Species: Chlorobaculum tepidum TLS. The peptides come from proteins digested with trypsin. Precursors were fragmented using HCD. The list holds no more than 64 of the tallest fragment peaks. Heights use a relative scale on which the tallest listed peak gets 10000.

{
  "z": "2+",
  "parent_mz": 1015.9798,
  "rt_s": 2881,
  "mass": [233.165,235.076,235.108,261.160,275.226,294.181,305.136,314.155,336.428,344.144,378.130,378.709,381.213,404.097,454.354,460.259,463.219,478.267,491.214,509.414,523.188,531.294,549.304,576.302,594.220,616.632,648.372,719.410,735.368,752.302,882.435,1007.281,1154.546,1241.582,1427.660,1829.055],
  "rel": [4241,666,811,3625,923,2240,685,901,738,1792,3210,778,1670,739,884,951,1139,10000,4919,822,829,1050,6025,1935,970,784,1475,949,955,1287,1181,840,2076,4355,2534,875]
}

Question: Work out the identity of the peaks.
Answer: a2 at 233.165, int. M(diox)A at 235.076, int. SF at 235.108, b2 at 261.160, y2 at 294.181, int. DDI at 344.144, int. FDD at 378.130, y3 at 381.213, y4-H2O at 460.259, a4 at 463.219, y4 at 478.267, b4 at 491.214, y5-H2O at 531.294, y5 at 549.304, y6 at 648.372, y7 at 719.410, y8 at 882.435, y11 at 1154.546, y12 at 1241.582, y13 at 1427.660

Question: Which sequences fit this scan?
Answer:
- LFDDIWSGSQM(diox)AVAPSFK | fairly confident

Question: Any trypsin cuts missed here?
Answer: The peptide contains none.